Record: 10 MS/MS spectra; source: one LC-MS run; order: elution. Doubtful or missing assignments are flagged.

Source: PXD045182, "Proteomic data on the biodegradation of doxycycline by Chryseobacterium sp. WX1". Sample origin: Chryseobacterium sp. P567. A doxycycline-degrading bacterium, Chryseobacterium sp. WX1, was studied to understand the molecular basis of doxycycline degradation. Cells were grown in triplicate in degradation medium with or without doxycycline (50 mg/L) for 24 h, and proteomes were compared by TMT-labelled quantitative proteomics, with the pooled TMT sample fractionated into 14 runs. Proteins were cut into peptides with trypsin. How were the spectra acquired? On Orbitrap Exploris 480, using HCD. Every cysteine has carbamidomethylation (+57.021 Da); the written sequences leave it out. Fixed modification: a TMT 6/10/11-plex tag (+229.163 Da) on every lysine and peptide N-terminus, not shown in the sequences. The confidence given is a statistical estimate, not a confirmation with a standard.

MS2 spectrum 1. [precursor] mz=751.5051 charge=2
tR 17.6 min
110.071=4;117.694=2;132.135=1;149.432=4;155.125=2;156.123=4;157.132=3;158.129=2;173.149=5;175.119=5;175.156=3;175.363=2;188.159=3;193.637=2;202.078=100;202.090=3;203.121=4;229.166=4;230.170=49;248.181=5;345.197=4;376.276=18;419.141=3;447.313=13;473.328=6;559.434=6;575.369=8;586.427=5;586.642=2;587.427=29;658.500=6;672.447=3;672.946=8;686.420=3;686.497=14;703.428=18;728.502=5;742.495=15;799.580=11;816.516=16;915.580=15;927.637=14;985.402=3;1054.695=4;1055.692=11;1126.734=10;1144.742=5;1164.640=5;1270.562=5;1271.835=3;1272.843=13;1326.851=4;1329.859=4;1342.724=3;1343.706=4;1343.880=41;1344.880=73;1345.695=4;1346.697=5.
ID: KVIQQAK
Certainty: 90%
Annotation: y_1 376.276, y_2 447.313, y_3 575.369, y_4 703.428, y_5 816.516, y_6 915.580, b_1 587.427, b_2 686.497, b_3 799.580, b_4 927.637, b_5 1055.692, b_6 1126.734, a_1 559.434, a_2 658.500, p-18^2+ 742.495, intact tag 230.170

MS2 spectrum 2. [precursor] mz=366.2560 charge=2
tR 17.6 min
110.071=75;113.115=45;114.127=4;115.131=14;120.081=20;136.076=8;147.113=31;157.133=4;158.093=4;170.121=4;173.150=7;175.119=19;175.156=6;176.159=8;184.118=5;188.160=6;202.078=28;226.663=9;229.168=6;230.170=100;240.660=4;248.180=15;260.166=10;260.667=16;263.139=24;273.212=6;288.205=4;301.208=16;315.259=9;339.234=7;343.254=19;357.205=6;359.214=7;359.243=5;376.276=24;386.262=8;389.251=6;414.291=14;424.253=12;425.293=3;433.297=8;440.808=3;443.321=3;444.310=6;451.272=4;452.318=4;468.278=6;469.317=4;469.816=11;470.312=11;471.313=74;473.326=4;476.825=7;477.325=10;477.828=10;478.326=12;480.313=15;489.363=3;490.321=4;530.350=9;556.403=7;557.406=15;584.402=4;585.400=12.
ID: unassigned

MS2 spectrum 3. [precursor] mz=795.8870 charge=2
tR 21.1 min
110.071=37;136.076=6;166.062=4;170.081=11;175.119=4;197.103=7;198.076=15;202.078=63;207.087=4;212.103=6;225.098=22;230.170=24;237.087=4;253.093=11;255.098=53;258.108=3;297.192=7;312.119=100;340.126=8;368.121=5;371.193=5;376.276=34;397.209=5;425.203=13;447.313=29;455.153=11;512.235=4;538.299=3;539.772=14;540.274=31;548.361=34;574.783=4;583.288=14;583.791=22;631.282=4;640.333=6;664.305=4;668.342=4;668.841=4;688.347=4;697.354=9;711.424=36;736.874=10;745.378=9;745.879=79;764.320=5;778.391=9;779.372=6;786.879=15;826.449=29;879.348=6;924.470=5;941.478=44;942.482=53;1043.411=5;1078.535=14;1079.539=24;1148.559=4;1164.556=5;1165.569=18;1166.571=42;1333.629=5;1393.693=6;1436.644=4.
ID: unidentified

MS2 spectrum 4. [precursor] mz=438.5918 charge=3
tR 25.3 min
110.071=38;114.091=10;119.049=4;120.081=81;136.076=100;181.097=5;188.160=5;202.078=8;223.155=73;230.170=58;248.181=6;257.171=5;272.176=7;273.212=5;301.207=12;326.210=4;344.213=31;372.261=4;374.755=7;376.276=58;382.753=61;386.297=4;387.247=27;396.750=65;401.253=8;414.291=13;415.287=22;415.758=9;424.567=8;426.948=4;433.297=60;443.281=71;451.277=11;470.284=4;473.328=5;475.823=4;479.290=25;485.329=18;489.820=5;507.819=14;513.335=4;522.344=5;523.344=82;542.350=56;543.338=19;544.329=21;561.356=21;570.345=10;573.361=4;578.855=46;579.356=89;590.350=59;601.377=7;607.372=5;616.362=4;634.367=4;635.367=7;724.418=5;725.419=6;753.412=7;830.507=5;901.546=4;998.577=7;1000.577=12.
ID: NVFYQGK
Certainty: 95%
Annotation: y_1 376.276, y_2 433.297, y_3 561.356, y_4 724.418, b_1 344.213, b_2 443.281, b_3 590.350, b_4 753.412, y_3-17 544.329, a_2 415.287, a_4 725.419, immonium F 120.081, immonium Y 136.076, intact tag 230.170

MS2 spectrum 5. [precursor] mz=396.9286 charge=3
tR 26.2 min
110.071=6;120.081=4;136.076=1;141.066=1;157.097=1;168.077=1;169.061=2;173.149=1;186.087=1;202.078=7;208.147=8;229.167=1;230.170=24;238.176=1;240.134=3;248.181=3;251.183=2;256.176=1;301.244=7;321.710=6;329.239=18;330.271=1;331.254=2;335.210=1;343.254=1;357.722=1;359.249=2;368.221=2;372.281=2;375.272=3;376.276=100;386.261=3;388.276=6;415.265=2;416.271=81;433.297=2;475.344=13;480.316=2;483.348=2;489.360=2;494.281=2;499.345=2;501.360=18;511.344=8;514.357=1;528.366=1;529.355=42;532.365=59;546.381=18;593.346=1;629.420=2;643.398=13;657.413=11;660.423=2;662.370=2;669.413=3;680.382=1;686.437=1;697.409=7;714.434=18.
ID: VSLQGVK
Certainty: 95%
Annotation: y_1 376.276, y_2 475.344, y_2^2+ 238.176, y_3 532.365, y_4 660.423, b_1 329.239, b_2 416.271, b_3 529.355, b_4 657.413, b_5 714.434, y_1-17 359.249, y_3-18 514.357, y_4-17 643.398, b_3-18 511.344, b_5-17 697.409, a_1 301.244, a_2 388.276, a_3 501.360, a_4 629.420, a_5 686.437, internal-GV 157.097, internal-QG 186.087, intact tag 230.170

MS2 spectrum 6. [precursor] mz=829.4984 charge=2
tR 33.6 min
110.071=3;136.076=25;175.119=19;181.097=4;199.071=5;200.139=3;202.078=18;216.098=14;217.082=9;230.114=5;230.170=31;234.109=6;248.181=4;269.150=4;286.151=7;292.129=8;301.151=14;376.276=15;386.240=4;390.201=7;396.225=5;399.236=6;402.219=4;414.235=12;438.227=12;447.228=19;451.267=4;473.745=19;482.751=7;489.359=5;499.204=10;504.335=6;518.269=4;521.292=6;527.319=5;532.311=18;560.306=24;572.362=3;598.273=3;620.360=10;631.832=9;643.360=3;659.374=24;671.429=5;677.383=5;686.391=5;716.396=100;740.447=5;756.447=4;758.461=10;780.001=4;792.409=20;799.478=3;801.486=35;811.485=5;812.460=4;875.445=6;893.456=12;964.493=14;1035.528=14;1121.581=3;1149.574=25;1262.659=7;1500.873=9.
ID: GDQILLEGVQK
Certainty: 60%
Competing matches: another sequence or form, probability 40%
Annotation: y_1 376.276, y_2 504.335, b_2 402.219, b_4 643.360, b_5 756.447, intact tag 230.170

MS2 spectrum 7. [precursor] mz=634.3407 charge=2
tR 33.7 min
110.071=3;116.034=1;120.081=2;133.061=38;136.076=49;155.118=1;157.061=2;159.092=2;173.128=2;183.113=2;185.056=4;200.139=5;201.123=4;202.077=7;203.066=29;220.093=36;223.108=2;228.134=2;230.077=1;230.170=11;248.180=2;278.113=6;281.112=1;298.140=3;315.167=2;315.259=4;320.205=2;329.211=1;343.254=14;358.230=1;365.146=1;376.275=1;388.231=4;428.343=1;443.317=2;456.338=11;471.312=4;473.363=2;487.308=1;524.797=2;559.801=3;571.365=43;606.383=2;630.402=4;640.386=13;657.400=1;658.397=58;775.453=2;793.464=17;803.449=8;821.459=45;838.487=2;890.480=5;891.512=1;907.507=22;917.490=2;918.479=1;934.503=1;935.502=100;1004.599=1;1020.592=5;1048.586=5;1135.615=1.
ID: LLDSYNISN
Certainty: 99%
Annotation: y_1 133.061, y_2 220.093, b_1 343.254, b_2 456.338, b_3 571.365, b_4 658.397, b_5 821.459, b_6 935.502, b_7 1048.586, b_8 1135.615, y_1-17 116.034, y_2-17 203.066, y_3-18 315.167, b_4-18 640.386, b_5-18 803.449, b_6-18 917.490, b_6-17 918.479, a_1 315.259, a_2 428.343, a_4 630.402, a_5 793.464, a_6 907.507, a_7 1020.592, internal-IS-28 173.128, internal-IS-18 183.113, internal-NI-28 200.139, internal-IS 201.123, internal-NI 228.134, internal-YN 278.113, internal-SYN 365.146, immonium Y 136.076, intact tag 230.170

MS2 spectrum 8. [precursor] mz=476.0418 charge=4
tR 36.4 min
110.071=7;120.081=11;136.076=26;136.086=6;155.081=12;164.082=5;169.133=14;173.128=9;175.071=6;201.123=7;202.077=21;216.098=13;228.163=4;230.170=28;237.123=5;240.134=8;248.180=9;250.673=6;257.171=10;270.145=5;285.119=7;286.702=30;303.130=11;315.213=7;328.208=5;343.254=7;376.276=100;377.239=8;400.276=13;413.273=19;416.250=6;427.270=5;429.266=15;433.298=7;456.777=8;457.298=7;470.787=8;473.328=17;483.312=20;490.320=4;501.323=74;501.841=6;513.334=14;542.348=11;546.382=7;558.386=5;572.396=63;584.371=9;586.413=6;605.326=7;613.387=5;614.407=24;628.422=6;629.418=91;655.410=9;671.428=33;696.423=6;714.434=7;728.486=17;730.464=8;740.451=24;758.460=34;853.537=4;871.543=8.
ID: LGTLGSLSSQVGPVK
Certainty: 99%
Annotation: y_1 376.276, y_3 572.396, y_3^2+ 286.702, y_4 629.418, y_4^2+ 315.213, y_5 728.486, b_1 343.254, b_2 400.276, b_3 501.323, b_4 614.407, b_5 671.428, b_6 758.460, b_7 871.543, b_3-18 483.312, b_6-18 740.451, b_7-18 853.537, a_3 473.328, a_4 586.413, a_6 730.464, internal-GP 155.081, internal-SL-28 173.128, internal-SS 175.071, internal-SL 201.123, internal-SQ 216.098, internal-SSQ-18 285.119, internal-SSQ 303.130, intact tag 230.170

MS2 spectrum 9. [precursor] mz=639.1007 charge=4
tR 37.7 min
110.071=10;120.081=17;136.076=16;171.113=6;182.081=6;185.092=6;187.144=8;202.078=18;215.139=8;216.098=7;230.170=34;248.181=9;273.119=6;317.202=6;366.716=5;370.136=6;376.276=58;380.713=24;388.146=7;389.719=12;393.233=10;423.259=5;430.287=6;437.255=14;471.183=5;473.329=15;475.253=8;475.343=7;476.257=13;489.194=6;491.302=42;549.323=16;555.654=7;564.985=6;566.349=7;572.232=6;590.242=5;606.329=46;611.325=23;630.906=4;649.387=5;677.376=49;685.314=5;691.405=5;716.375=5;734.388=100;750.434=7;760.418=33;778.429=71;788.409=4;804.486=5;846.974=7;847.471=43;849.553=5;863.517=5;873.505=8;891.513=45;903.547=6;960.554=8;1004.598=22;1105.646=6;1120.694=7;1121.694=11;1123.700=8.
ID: YVGQTLITTDGNTLLGADDK
Certainty: 99%
Annotation: y_1 376.276, y_2 491.302, y_3 606.329, y_5 734.388, y_6 847.471, y_7 960.554, b_1 393.233, b_3 549.323, b_4 677.376, b_5 778.429, b_6 891.513, b_7 1004.598, b_8 1105.646, y_5-18 716.375, b_5-18 760.418, b_6-18 873.505, a_4 649.387, a_5 750.434, a_6 863.517, internal-LG 171.113, internal-TL-28 187.144, internal-TL 215.139, internal-NT 216.098, internal-GNT 273.119, internal-TDGN 388.146, immonium Y 136.076, intact tag 230.170

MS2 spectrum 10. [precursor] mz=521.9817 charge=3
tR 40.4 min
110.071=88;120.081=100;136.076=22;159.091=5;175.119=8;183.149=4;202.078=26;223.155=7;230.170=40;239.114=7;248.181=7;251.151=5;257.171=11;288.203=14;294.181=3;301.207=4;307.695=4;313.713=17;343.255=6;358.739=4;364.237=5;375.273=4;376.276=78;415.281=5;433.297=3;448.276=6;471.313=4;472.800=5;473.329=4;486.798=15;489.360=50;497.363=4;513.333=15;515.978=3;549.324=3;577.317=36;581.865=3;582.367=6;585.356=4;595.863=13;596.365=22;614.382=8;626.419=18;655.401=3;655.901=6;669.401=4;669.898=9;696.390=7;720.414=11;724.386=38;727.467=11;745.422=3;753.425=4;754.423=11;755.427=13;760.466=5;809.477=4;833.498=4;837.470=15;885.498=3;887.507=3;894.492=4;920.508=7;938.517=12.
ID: AFEFLTHLK
Certainty: 99%
Annotation: y_1 376.276, y_2 489.360, y_3 626.419, y_3^2+ 313.713, y_4 727.467, y_4^2+ 364.237, b_1 301.207, b_2 448.276, b_3 577.317, b_4 724.386, b_5 837.470, b_6 938.517, b_6-18 920.508, a_3 549.324, a_4 696.390, a_5 809.477, p-18^3+ 515.978, internal-HL-28 223.155, internal-TH 239.114, internal-HL 251.151, immonium H 110.071, immonium F 120.081, intact tag 230.170